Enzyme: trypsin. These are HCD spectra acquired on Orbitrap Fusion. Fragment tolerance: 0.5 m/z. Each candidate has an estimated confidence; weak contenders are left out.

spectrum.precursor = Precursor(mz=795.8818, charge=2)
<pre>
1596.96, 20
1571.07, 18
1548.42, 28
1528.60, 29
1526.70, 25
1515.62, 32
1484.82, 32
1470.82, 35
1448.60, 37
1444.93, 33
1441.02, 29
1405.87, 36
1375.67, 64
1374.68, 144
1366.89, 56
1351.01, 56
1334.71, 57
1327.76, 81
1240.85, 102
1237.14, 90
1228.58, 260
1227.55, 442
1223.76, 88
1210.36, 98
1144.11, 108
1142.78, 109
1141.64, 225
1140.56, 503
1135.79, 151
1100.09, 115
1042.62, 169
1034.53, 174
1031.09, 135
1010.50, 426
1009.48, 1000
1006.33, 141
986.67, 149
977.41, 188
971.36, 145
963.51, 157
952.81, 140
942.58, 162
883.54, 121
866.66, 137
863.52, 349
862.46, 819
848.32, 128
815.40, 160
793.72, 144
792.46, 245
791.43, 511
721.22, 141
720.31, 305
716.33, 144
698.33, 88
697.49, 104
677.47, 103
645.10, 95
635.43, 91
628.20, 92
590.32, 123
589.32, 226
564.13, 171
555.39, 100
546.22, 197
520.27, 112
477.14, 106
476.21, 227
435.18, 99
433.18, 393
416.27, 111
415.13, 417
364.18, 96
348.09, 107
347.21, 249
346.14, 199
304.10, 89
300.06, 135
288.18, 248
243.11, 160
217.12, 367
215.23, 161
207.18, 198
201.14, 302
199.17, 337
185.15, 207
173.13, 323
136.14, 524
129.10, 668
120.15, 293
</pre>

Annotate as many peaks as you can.
y3 +SLK = 347.21, y4 +E = 476.21, y5 +L = 589.32, y6 +M = 720.31, y7 +A = 791.43, y8 +A = 862.46, y9 +F = 1009.48, y10 +M = 1140.56, y11 +S = 1227.55, y12 +F = 1374.68, b2 +ES = 217.12, b3 +F = 364.18, y1-H2O = 129.10, y2-NH3 = 243.11, b2-H2O = 199.17, b3-H2O = 346.14, b4-H2O = 433.18, b5-H2O = 564.13, imm. F = 120.15, y6 M+1 = 721.22, y7 M+1 = 792.46, y8 M+1 = 863.52, y9 M+1 = 1010.50, y10 M+1 = 1141.64, y11 M+1 = 1228.58, y12 M+1 = 1375.67

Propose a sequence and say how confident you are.
ESFSMFAAMLESLK (prob. 99%)

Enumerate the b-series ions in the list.
b2 and b3.

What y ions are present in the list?
y3, y4, y5, y6, y7, y8, y9, y10, y11 and y12.

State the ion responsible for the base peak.
Peak at m/z 1009.48, assigned y9: the last 9 residues (FAAMLESLK), charge 1+.